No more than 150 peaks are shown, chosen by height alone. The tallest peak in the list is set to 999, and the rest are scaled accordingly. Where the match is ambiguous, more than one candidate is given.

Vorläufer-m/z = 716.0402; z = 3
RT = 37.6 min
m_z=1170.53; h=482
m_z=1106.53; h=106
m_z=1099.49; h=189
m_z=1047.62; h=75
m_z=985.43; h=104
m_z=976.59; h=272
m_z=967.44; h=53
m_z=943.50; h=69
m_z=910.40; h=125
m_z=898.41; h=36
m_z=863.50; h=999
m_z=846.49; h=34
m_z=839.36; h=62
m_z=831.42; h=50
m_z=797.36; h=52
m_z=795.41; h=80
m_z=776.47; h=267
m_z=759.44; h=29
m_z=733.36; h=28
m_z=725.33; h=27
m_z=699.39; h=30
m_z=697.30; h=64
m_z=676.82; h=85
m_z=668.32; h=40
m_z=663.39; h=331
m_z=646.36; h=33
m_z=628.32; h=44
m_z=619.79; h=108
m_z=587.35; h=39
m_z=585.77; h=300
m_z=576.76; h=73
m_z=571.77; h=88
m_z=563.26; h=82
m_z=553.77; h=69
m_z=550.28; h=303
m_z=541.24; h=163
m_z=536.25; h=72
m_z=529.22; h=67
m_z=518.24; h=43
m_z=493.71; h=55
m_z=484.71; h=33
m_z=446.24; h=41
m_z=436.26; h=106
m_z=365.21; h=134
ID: IM(+15.99)NVGHETSNALSLINAFAK
Probability correct: 99%
Elemental formula: C93H152N26O30S
Calculated mass: 2145.0888 Da
Error: +4.6 ppm
Bond coverage: 12 of 19
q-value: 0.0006
Residues whose order the peaks leave open: I1-M2, N3-H6, I15-N16, F18-K20
Annotated peaks:
y3	365.21
y4	436.26
b9-NH3^2	484.71
b10-H2O^2	541.24
b11-H2O^2	576.76
b11^2	585.77
y6-NH3	646.36
y6	663.39
b6	668.32
b13-H2O^2	676.82
b14-H2O^2	733.36
y7-NH3	759.44
y7	776.47
b7	797.36
y8-NH3	846.49
y8	863.50
b8	898.41
y18^2	943.50
b9-H2O	967.44
y9	976.59
b9	985.43
y10	1047.62
b10	1099.49
b11-CH4SO	1106.53
b11	1170.53

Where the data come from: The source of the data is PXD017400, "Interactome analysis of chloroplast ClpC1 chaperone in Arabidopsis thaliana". This sample is of Arabidopsis thaliana origin. Conditions of this sample: material: rosette leaf, StrepTactin affinity eluate. The digest was prepared with trypsin. The data come from Q Exactive.